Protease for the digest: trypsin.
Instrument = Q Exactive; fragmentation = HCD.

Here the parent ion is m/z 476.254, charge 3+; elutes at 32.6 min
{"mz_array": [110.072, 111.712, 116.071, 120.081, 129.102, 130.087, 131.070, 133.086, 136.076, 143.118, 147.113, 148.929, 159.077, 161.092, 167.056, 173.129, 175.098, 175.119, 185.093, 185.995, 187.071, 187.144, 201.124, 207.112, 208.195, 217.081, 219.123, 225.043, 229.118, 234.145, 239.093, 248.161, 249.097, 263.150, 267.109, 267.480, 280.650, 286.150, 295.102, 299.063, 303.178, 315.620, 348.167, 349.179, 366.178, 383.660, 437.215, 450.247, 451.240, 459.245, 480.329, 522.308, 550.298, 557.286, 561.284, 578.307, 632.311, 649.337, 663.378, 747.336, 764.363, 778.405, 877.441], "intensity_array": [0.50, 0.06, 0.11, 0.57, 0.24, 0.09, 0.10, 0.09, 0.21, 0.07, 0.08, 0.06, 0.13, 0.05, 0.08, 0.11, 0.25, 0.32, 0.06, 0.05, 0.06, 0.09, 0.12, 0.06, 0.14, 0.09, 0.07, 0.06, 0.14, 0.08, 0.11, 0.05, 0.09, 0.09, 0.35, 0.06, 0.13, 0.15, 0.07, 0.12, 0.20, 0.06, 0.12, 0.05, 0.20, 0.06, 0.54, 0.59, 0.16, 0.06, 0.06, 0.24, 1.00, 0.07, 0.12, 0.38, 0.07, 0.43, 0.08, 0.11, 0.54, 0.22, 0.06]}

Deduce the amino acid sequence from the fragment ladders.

Precursor (3+) at m/z 476.254: neutral mass 1425.740 Da.

Starting from water plus a proton (19.018), the y series reads from the C-terminus:
y1 175.119: +156.101 = R
y2 303.178: +128.059 = Q
y3 450.247: +147.069 = F
y4 578.307: +128.060 = Q
y5 649.337: +71.030 = A
y6 764.363: +115.026 = D
y7 877.441: +113.078 = L/I
How far from the last y ion to MH+? 549.31 = a stretch of undetermined residues

b ions in order from the N-terminus, measured from a proton (1.007):
b2 267.109: +266.102 = perhaps E + H (order unknown)
b3 366.178: +99.069 = V
b4 437.215: +71.037 = A
b5 550.298: +113.083 = L/I
b6 663.378: +113.080 = L/I
b7 778.405: +115.027 = D

Putting the steps together: [gap 266.102]VALLDAQFQR. This is not a full sequence. L = Leu or Ile.

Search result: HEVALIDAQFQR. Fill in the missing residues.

HE weighs 266.102, for the gap of 266.102.
Whole peptide: calculated 1425.736 Da, measured 1425.740.

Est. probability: 99%
Fragment ions: 175.119 -> y1, 303.178 -> y2, 450.247 -> y3, 578.307 -> y4, 649.337 -> y5, 764.363 -> y6, 877.441 -> y7, 267.109 -> b2, 366.178 -> b3, 437.215 -> b4, 550.298 -> b5, 663.378 -> b6, 778.405 -> b7, 286.150 -> y2-NH3, 561.284 -> y4-NH3, 632.311 -> y5-NH3, 747.336 -> y6-NH3, 249.097 -> b2-H2O, 348.167 -> b3-H2O, 159.077 -> internal DA-CO, 187.071 -> internal DA, 201.124 -> internal EV-CO, 229.118 -> internal EV, 110.072 -> Imm-H, 120.081 -> Imm-F